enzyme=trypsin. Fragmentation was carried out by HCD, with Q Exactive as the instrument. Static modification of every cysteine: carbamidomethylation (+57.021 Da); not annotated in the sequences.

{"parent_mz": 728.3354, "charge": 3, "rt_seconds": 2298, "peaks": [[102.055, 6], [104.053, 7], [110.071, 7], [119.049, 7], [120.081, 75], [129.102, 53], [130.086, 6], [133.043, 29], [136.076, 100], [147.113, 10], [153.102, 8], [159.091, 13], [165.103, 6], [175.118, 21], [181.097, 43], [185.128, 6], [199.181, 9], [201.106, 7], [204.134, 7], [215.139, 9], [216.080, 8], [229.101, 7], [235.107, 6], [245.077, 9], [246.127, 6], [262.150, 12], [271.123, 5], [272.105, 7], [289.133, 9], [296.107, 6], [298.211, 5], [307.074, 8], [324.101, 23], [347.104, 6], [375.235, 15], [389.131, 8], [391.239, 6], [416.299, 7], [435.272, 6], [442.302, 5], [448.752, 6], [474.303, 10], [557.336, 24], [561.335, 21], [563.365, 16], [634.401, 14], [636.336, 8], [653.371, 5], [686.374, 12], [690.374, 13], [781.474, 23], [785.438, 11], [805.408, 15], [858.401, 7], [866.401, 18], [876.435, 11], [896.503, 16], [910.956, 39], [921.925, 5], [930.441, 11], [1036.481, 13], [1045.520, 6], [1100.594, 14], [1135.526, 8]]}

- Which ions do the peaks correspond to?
  147.113 = y(1) | 416.299 = y(3) | 563.365 = y(4) | 634.401 = y(5) | 781.474 = y(6) | 391.239 = y(6)^2 | 896.503 = y(7) | 448.752 = y(7)^2 | 1100.594 = y(9) | 866.401 = y(14)^2 | 930.441 = y(15)^2 | 324.101 = b(2) | 129.102 = y(1)-18 | 130.086 = y(1)-17 | 921.925 = y(15)-17^2 | 296.107 = a(2) | 389.131 = internal PMC | 102.055 = immonium E | 104.053 = immonium M | 120.081 = immonium F | 133.043 = immonium C(cam) | 136.076 = immonium Y

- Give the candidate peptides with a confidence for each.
  #1 YCKPMCNEGFDFAFLRK: 0.99

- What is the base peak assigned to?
  That's immonium Y at m/z 136.076, in other words the immonium ion of tyrosine.

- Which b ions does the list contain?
  b2.

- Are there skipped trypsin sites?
  No cut occurred after R16, so the count is 1.